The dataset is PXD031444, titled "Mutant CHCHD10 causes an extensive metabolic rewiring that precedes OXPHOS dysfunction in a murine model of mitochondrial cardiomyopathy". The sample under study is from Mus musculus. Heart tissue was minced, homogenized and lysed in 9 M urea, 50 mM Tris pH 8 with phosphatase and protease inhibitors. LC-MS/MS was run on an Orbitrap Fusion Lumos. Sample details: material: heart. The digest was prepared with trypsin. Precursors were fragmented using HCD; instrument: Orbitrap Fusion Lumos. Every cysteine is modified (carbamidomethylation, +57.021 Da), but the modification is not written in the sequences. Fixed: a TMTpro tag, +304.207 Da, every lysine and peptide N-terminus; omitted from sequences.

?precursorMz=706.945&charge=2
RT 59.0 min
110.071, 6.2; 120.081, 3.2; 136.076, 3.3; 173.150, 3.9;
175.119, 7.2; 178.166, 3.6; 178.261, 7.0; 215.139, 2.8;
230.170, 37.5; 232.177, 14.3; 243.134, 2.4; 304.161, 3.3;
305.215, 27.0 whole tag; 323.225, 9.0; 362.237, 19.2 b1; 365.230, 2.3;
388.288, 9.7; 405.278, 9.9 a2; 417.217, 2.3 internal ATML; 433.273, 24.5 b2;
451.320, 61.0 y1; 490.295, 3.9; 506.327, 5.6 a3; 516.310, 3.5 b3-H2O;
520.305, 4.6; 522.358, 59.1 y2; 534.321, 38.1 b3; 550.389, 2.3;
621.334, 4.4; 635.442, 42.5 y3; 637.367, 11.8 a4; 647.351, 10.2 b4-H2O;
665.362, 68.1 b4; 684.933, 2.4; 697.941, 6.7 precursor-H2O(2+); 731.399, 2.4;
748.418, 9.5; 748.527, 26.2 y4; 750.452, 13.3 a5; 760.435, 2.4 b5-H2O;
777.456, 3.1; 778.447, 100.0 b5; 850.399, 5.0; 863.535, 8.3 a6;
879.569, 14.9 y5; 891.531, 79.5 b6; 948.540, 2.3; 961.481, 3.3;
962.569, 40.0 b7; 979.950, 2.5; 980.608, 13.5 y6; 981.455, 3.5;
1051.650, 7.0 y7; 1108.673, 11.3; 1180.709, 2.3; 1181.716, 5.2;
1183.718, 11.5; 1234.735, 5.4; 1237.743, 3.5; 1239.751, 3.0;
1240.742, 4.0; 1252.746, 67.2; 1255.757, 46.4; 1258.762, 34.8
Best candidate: GATMLLAK (99%)
Chemical formula: C51[13C]14H115N11[15N]4O16S
Taxon: Mus musculus
Measured neutral mass: 1411.875 Da
Peptide ends: one end was not made by the enzyme
Order taken from the database: none